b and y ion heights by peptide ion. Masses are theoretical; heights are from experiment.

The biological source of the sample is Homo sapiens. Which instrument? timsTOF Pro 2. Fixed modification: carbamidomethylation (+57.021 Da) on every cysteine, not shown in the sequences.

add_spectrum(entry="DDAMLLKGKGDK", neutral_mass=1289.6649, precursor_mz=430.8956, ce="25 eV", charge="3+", m_z=[231.061,302.098,319.161,373.232,429.774,447.256,495.294,504.278,530.813,588.326,632.373,745.457,858.541], ab=[48,47,67,66,25,66,61,100,48,63,92,60,43], ion=["b2","b3","y3","y7++","y8++","y4","y9++","y5","y10++","y11++","y6","y7","y8"])

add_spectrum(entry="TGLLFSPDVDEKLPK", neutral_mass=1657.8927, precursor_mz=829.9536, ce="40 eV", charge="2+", m_z=[272.160,357.250,385.245,532.313,614.387,619.345,828.483,831.425,930.493,1040.562,1127.594,1274.663,1302.658,1387.747], ab=[58,78,84,47,46,69,78,100,77,52,69,63,12,48], ion=["b3","y3","b4","b5","y5","b6","y7","b8","b9","y9","y10","y11","b12","y12"])

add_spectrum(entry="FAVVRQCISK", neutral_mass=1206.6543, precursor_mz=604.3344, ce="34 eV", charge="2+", m_z=[219.113,234.145,318.181,347.229,507.260,791.419,861.440,890.488,974.524,989.556,1061.556], ab=[31,100,76,57,42,31,41,31,30,30,49], ion=["b2","y2","b3","y3","y4","y6","b7","y7","b8","y8","b9"])